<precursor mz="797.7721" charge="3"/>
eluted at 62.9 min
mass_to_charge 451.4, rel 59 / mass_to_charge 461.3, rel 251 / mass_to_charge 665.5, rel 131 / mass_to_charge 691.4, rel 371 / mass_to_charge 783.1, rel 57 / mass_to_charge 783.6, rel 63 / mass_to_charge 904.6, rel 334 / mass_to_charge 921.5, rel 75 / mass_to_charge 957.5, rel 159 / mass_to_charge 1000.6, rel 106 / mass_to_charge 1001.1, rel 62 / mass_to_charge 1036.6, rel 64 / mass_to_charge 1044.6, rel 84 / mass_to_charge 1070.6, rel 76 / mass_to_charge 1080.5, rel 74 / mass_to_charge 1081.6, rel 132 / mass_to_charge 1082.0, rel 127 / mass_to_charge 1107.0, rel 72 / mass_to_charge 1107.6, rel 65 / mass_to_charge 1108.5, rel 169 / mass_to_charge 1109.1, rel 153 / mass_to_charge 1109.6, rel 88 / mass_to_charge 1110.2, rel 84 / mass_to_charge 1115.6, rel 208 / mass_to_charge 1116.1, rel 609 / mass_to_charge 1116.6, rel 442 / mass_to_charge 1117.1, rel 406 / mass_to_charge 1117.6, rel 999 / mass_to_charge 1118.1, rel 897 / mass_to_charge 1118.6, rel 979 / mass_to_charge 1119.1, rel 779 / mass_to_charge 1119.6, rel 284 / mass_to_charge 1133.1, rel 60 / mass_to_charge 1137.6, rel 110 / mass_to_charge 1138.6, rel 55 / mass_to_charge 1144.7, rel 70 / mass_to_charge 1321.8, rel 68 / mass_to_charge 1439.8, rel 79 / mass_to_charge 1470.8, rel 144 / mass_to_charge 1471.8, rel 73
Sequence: [+304.2071]-STATYEIAITDEQGK[+304.2071]R, probability 99%
Monoisotopic mass: 2390.2938 Da | Precursor error: +0.3 ppm | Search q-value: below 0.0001 | Source protein: ComA operon protein 2 (KY5_1961, A0A291Q5J0) | Residues: 122-137 | Observed mass: 2390.294 Da | Order not shown by the fragments: T2-T4, Y5-E6, A8-I9, E12-K15
Interpreted peaks:
mass_to_charge 451.4, rel 59, label none / mass_to_charge 461.3, rel 251, label y5++ / mass_to_charge 665.5, rel 131, label b4 / mass_to_charge 691.4, rel 371, label none / mass_to_charge 783.1, rel 57, label none / mass_to_charge 783.6, rel 63, label none / mass_to_charge 904.6, rel 334, label y5-NH3 / mass_to_charge 921.5, rel 75, label y5 / mass_to_charge 957.5, rel 159, label b6 / mass_to_charge 1000.6, rel 106, label y15++ / mass_to_charge 1001.1, rel 62, label none / mass_to_charge 1036.6, rel 64, label y6 / mass_to_charge 1044.6, rel 84, label none / mass_to_charge 1070.6, rel 76, label b7 / mass_to_charge 1080.5, rel 74, label none / mass_to_charge 1081.6, rel 132, label none / mass_to_charge 1082.0, rel 127, label none / mass_to_charge 1107.0, rel 72, label none / mass_to_charge 1107.6, rel 65, label none / mass_to_charge 1108.5, rel 169, label none / mass_to_charge 1109.1, rel 153, label b15++ / mass_to_charge 1109.6, rel 88, label none / mass_to_charge 1110.2, rel 84, label none / mass_to_charge 1115.6, rel 208, label none / mass_to_charge 1116.1, rel 609, label none / mass_to_charge 1116.6, rel 442, label none / mass_to_charge 1117.1, rel 406, label none / mass_to_charge 1117.6, rel 999, label none / mass_to_charge 1118.1, rel 897, label none / mass_to_charge 1118.6, rel 979, label none / mass_to_charge 1119.1, rel 779, label none / mass_to_charge 1119.6, rel 284, label none / mass_to_charge 1133.1, rel 60, label none / mass_to_charge 1137.6, rel 110, label y7 / mass_to_charge 1138.6, rel 55, label y7 isotope / mass_to_charge 1144.7, rel 70, label none / mass_to_charge 1321.8, rel 68, label y9 / mass_to_charge 1439.8, rel 79, label none / mass_to_charge 1470.8, rel 144, label b11 / mass_to_charge 1471.8, rel 73, label b11 isotope

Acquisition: The sample originates from Streptomyces formicae. The sample: material: whole-cell biomass; medium: SFM agar; time: 5 days growth. Proteins were digested with trypsin. Recorded with CID fragmentation (instrument: Orbitrap Eclipse). Expect fragment mass errors of up to 0.5 m/z.